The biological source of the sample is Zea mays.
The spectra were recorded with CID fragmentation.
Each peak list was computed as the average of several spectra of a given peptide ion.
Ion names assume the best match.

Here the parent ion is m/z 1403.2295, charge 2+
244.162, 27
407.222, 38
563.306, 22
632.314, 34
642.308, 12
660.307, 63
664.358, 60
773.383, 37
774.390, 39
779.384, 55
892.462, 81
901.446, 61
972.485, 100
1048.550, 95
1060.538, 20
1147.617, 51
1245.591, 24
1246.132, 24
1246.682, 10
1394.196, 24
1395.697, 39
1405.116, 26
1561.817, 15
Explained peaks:
244.16,y2 +PK
407.22,y3 +Y
563.31,y5 +GV
664.36,y6 +T
779.38,y7 +D
892.46,y8 +I
1048.55,y10 +GV
1147.62,y11 +V
1246.68,y12 +V
1561.82,y15 +TDV
660.31,b7
773.38,b8 +L
901.45,b9 +Q
972.49,b10 +A
632.31,a7
1394.20,p-H2O++
Peptide: LSDSSGLLQASGGATDVVVGVIDTGVYPK
Probability: 99%
Modified residues: none; Molecular formula: C122H201N31O44; Monoisotopic mass: 2804.4444 Da; Cleavages seen: 14 of 28; Order not shown by the fragments: L1-L7, S11-A14, T15-V17, G20-V21, G25-V26, P28-K29